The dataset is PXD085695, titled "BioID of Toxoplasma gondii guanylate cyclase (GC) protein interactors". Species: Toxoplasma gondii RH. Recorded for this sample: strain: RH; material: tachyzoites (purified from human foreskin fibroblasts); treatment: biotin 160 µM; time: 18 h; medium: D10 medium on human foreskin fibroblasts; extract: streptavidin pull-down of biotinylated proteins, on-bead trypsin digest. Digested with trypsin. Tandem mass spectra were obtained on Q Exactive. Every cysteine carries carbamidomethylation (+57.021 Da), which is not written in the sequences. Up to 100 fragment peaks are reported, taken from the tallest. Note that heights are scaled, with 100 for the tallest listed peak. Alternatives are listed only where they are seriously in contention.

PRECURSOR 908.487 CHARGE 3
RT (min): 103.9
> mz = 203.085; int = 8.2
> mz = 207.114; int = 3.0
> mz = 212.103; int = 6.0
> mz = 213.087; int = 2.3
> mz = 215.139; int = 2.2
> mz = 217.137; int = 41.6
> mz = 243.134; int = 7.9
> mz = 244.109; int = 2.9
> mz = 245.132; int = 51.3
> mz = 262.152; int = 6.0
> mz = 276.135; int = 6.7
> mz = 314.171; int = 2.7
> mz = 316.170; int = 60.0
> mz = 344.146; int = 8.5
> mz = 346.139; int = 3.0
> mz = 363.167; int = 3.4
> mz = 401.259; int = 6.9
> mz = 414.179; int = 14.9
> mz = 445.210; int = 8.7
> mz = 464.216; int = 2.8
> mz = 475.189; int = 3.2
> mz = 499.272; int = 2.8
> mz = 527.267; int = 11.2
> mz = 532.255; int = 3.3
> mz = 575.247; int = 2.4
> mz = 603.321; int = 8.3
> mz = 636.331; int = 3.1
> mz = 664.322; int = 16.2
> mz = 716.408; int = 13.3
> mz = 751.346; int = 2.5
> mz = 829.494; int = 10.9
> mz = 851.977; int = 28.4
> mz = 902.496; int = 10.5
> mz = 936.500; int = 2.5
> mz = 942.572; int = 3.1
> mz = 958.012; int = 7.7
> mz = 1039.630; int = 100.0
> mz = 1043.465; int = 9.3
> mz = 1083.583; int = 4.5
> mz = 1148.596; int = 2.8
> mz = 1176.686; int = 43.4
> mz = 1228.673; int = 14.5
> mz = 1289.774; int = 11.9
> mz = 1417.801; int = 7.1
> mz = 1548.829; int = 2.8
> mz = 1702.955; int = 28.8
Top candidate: IMAIESFQTPGMQIHPLLLQNVSR
Estimated probability: 99%
Other candidates: none close
Elemental formula: C121H199N33O34S2; Calculated monoisotopic mass: 2722.4299 Da; Backbone bonds with an ion: 13 of 23; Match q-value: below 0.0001; Protein match: RNA helicase (BN1205_067220, B9PMM2); Location: 224-247; Organism: Toxoplasma gondii; Precursor neutral mass: 2722.439 Da
Ions assigned:
203.085 int(MA)
215.139 int(IE-CO)
217.137 a(2)
243.134 int(IE)
245.132 b(2)
262.152 y(2)
276.135 int(FQ)
314.171 int(AIE)
316.170 b(3)
363.167 int(SFQ)
414.179 int(PGMQ)
445.210 int(MAIE)
464.216 int(SFQT)
527.267 int(PGMQI)
603.321 y(5)
664.322 int(PGMQIH)
716.408 y(6)
829.494 y(7)
851.977 y(15)++
902.496 y(16)++
942.572 y(8)
958.012 y(17)-NH3++
1039.630 y(9)
1083.583 y(19)++
1176.686 y(10)
1289.774 y(11)
1702.955 y(15)